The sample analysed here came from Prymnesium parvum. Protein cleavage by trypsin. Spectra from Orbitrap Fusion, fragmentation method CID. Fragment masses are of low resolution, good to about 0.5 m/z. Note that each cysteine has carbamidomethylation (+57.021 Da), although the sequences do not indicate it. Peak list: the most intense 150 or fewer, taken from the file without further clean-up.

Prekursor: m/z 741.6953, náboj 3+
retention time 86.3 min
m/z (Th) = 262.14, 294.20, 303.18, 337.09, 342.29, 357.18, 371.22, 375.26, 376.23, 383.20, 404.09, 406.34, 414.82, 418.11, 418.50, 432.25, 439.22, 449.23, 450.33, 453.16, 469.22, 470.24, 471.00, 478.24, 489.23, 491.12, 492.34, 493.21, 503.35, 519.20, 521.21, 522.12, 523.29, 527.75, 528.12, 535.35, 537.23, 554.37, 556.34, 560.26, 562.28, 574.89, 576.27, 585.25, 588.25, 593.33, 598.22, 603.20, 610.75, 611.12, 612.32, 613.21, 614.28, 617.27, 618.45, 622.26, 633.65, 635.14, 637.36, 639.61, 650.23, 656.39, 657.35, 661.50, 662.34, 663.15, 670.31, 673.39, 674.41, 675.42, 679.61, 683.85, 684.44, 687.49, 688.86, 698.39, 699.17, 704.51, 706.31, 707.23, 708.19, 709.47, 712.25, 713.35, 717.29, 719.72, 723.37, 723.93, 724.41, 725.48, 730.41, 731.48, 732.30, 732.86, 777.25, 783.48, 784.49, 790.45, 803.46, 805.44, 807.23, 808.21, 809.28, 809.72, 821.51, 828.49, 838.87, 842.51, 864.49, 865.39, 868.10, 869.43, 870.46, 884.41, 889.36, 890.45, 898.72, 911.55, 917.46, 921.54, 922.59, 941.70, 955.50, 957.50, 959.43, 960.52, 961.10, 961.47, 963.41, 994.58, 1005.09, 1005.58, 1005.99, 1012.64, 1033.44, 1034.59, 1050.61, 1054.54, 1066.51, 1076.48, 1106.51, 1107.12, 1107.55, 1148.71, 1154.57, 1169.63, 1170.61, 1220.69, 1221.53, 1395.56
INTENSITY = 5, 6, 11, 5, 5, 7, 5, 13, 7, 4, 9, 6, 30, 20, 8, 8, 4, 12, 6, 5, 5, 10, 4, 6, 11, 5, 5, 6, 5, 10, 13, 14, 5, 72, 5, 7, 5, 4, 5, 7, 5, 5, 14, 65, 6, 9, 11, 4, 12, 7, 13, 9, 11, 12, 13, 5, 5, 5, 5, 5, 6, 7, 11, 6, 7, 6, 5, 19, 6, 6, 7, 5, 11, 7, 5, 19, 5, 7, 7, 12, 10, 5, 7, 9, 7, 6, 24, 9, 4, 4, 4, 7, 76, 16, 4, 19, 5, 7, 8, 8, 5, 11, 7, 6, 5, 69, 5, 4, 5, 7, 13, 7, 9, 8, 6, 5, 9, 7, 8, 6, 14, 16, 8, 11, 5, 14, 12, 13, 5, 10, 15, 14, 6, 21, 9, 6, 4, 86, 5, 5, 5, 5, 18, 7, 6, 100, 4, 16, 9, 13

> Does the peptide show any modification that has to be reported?
No modifications to list.

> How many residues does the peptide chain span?
Peptide length = 20 residues.

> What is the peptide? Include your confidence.
  LTTHPSNFGVDPEPIEWGAR, probability 99%

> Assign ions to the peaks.
y3	303.18
y7^2	414.82
y4	489.23
b10^2	527.75
b11-18^2 or y10-18^2	576.27
y10^2 or b11^2	585.25
y5	618.45
b6	637.36
b13^2	698.39
a7	723.37
y6	731.48
b15^2	803.46
y7	828.49
b16^2	868.10
a8	870.46
b9	955.50
y8	957.50
b17^2	961.10
y18^2	1005.09
y9 or b10	1054.54
y10 or b11	1169.63
b13	1395.56

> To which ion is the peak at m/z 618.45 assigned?
m/z 618.45 = y5; the last 5 residues (EWGAR), charge 1+.

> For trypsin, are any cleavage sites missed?
There are none.